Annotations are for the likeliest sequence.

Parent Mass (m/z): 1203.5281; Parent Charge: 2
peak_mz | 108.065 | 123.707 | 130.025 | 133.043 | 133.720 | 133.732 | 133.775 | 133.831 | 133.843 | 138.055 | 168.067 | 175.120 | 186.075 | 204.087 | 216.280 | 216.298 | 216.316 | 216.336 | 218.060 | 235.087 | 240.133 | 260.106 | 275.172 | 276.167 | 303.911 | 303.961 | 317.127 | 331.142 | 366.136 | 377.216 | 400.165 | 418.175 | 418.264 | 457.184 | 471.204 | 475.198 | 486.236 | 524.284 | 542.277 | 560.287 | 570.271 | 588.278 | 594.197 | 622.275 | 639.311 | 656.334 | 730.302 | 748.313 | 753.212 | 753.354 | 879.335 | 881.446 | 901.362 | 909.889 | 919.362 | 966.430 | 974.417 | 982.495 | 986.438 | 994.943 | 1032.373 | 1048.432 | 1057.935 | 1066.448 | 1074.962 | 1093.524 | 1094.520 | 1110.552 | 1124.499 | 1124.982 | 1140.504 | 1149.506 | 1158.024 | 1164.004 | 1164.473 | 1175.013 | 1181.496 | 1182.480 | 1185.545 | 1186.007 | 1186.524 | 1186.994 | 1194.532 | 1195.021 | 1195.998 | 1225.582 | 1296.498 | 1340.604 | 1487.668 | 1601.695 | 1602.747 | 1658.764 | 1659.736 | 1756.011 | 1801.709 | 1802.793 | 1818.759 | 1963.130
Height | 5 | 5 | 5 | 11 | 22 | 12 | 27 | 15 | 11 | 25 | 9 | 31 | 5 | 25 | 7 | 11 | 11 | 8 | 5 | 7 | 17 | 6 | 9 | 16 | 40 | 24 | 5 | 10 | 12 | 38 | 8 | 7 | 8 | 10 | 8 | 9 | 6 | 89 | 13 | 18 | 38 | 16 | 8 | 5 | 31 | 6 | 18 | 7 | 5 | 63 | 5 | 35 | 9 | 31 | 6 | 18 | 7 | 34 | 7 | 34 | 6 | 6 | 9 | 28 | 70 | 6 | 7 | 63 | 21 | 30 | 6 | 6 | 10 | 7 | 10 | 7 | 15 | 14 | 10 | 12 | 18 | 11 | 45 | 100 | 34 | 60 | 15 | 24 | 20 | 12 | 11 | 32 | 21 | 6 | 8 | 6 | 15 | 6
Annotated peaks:
- 175.120: y(1) +R
- 276.167: y(2) +T
- 377.216: y(3) +T
- 524.284: y(4) +F
- 639.311: y(5) +D
- 753.354: y(6) +N
- 881.446: y(7) +K
- 982.495: y(8) +T
- 1110.552: y(9) +Q
- 1225.582: y(10) +D
- 1340.604: y(11) +D
- 1487.668: y(12) +F
- 1818.759: y(15) +C(cam)GN
- 909.889: y(15)++
- 966.430: y(16)++ +L
- 994.943: y(17)++ +G
- 1074.962: y(18)++ +C(cam)
- 1124.499: y(19)++ +V
- 1175.013: y(20)++ +T
- 418.175: b(4)
- 475.198: b(5) +G
- 588.278: b(6) +L
- 748.313: b(7) +C(cam)
- 1066.448: b(10) +GNF
- 1296.498: b(12) +DD
- 622.275: y(5)-NH3
- 1093.524: y(9)-NH3
- 986.438: y(17)-NH3++
- 240.133: b(3)-H2O
- 400.165: b(4)-H2O
- 457.184: b(5)-H2O
- 570.271: b(6)-H2O
- 730.302: b(7)-H2O
- 901.362: b(9)-H2O
- 1048.432: b(10)-H2O
- 560.287: a(6)
- 1194.532: parent-H2O++
- 1195.021: parent-NH3++
- 218.060: int(C(cam)G)
- 260.106: int(VC(cam))
- 317.127: int(VC(cam)G)
- 331.142: int(C(cam)GL)
- 133.043: imm C(cam)
- 1094.520: y(9)-NH3 iso1
Candidate sequences:
* GTVC(cam)GLC(cam)GNFDDQTKNDFTTR: almost certain
Modifications: carbamidomethylation on C4 and carbamidomethylation on C7; Calculated monoisotopic mass: 2405.0376 Da; Mass error: +1.7 ppm; Bonds covered: 19 of 20; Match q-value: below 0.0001; Order not shown by the fragments: G8-N9

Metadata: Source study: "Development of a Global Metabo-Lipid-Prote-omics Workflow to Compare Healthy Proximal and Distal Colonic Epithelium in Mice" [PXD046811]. This one is from Mus musculus. Recorded for this sample: genotype: wild type; health: healthy. Peptides were produced with trypsin as the protease. Fragmentation by HCD; spectra measured on Q Exactive HF-X.